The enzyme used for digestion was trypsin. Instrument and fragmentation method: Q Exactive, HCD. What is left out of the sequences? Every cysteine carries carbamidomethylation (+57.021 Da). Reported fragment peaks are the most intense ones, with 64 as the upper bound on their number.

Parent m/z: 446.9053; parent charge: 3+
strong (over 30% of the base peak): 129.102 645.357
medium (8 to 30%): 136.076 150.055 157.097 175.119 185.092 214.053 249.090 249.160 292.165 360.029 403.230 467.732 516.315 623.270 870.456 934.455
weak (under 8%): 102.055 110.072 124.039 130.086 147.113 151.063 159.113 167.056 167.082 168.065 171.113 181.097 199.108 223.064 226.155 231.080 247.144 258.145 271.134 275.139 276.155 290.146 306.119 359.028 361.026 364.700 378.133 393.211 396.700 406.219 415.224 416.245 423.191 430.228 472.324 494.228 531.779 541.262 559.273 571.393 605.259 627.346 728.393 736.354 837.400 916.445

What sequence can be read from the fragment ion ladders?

The uncharged mass of the precursor at m/z 446.9053 (3+) is 1337.694 Da.

In the y series, reading runs from the C-terminus and begins at water plus a proton (19.018):
y1 147.113: +128.095 = K
y2 276.155: +129.042 = E
y3 423.191: +147.036 = M(+15.99)
y4 494.228: +71.037 = A
y5 623.270: +129.042 = E
y6 736.354: +113.084 = L/I
y7 837.400: +101.046 = T
y8 934.455: +97.055 = P
Subtract the last y ion from the whole peptide (MH+): 404.25 = an open gap

The steps fix [404.25 Da]PTLEAM[+15.9949]EK, where a mass stands for residues that they leave open. L is written for L/I.

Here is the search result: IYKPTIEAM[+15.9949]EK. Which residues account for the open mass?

- IYK: calculated 404.242, observed 404.25
Whole peptide: calculated 1337.690 Da, measured 1337.694.

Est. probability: 99%
Peak labels: y(1) 147.113, y(2) 276.155, y(3) 423.191, y(4) 494.228, y(5) 623.270, y(6) 736.354, y(7) 837.400, y(8) 934.455, y(8)++ 467.732, y(9)++ 531.779, y(1)-H2O 129.102, y(1)-NH3 130.086, y(2)-H2O 258.145, y(4)-CH4SO 430.228, y(5)-CH4SO 559.273, y(5)-H2O 605.259, y(8)-CH4SO 870.456, y(8)-H2O 916.445, a(2) 249.160, imm E 102.055, imm Y 136.076